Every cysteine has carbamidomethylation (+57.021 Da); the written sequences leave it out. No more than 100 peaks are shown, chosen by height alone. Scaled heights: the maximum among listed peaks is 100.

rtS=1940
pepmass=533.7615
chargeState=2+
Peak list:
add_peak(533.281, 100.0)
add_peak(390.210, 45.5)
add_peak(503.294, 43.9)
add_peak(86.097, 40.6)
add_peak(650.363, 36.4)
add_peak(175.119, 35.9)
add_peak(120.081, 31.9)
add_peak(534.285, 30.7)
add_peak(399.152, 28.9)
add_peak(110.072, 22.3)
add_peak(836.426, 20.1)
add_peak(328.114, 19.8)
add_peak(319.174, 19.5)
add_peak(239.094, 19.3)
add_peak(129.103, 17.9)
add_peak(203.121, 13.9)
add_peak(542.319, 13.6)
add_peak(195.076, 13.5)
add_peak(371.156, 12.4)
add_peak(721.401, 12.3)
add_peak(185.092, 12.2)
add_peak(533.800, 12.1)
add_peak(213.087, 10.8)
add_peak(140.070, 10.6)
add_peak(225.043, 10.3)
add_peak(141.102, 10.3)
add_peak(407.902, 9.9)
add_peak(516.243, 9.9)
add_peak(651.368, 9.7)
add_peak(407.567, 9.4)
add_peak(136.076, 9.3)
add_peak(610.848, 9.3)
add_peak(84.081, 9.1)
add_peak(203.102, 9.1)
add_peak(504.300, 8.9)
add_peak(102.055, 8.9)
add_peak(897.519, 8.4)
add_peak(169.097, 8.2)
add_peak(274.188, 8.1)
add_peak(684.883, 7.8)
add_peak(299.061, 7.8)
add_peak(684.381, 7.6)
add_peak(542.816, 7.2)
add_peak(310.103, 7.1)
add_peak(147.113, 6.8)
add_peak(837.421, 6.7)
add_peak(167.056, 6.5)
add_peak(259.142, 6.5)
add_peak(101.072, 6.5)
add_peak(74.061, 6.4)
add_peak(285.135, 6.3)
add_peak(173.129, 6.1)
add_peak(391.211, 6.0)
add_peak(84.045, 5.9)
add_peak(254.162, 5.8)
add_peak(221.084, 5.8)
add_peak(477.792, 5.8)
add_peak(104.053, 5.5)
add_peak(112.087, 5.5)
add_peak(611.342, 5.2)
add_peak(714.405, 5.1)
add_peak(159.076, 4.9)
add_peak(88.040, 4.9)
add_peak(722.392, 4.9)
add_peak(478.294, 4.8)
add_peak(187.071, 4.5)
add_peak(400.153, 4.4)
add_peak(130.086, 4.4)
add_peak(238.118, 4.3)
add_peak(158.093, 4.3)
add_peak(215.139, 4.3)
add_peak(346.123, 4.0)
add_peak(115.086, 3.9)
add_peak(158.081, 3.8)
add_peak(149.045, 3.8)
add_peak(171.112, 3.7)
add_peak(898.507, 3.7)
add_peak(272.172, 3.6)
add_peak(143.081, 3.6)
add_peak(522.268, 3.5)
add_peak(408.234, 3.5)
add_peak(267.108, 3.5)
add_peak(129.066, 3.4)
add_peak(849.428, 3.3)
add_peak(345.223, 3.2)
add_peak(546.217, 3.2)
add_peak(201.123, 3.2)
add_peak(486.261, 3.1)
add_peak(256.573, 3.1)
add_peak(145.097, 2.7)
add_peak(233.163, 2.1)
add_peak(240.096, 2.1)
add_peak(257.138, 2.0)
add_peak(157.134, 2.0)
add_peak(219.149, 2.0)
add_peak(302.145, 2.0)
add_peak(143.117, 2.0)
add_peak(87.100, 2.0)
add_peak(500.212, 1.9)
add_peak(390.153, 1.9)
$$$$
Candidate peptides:
#1 ETDAFLAGSR, 0.99
Formula: C45H71N13O17
Monoisotopic mass: 1065.5091 Da
Precursor mass error: -0.6 ppm
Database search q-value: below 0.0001
Taxon: Frankia alni
Observed mass: 1065.508 Da
Peak identities: imm. T 74.061; imm. E-H2O 84.045; imm. L/I 86.097; imm. L/I M+1 87.100; imm. D 88.040; internal AG-CO 101.072; a1+ 102.055; imm. R-NH3 112.087; imm. F 120.081; internal AG 129.066; y1-NH3+ 158.093; internal DA-CO 159.076; y1+ 175.119; internal DA 187.071; a2+ 203.102; b2-H2O+ 213.087; y3-NH3+ 302.145; y3+ 319.174; b3-H2O+ 328.114; b3+ 346.123; y4+ 390.210; y4+ M+1 391.211; b4-H2O+ 399.152; b4-H2O+ M+1 400.153; y5+ 503.294; y5+ M+1 504.300; b5-H2O+ 546.217; y6+ 650.363; y6+ M+1 651.368; y7+ 721.401; y8+ 836.426

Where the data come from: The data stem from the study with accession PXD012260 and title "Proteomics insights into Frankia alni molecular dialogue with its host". Derived from Frankia alni ACN14a. The sample: strain: ACN14a. Proteolysis: trypsin. Instrument of acquisition: Q Exactive.